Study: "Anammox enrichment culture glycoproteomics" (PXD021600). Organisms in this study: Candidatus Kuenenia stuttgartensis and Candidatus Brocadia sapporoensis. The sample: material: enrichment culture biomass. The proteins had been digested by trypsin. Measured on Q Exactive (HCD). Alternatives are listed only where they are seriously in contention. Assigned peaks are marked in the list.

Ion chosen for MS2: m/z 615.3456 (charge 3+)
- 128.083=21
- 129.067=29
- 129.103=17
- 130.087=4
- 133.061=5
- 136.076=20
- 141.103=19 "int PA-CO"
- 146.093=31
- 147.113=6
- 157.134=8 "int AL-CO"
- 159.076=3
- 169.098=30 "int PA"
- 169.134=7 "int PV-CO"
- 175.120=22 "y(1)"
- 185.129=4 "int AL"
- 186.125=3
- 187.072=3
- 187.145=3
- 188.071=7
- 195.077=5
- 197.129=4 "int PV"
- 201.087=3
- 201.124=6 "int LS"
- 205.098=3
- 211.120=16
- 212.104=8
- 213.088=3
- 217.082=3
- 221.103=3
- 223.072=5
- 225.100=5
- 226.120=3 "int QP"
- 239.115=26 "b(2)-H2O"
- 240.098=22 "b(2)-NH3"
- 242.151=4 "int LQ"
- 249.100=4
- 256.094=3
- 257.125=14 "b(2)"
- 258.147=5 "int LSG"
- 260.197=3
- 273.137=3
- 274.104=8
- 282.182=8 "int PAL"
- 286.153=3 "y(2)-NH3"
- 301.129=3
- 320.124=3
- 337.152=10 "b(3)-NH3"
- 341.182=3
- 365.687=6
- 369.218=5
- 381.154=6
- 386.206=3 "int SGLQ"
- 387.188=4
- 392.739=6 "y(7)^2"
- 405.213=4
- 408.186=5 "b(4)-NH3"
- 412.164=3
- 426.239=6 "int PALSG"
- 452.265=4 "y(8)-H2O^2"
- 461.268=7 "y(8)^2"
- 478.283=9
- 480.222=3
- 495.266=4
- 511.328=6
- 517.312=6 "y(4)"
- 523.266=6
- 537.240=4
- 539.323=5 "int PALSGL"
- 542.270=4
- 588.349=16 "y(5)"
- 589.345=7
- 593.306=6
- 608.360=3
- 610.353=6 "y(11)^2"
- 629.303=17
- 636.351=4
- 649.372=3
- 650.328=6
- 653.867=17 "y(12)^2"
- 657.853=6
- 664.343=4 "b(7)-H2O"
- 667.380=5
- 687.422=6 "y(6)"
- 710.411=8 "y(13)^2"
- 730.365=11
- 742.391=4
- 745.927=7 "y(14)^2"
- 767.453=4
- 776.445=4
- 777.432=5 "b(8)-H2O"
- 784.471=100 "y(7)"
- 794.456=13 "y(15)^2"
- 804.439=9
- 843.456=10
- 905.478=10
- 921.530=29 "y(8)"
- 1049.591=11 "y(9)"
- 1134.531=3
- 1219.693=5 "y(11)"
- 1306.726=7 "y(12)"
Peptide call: QQPALSGLQHPVATLQR 0.99
Elemental formula: C80H134N26O24; Explained intensity: 53%; Backbone bonds with an ion: 12 of 16; Source protein: Small heat shock protein C2 (hspC, Q1Q416); Precursor neutral mass: 1843.015 Da; Residues the ladder does not order: G7-L8, T14-Q16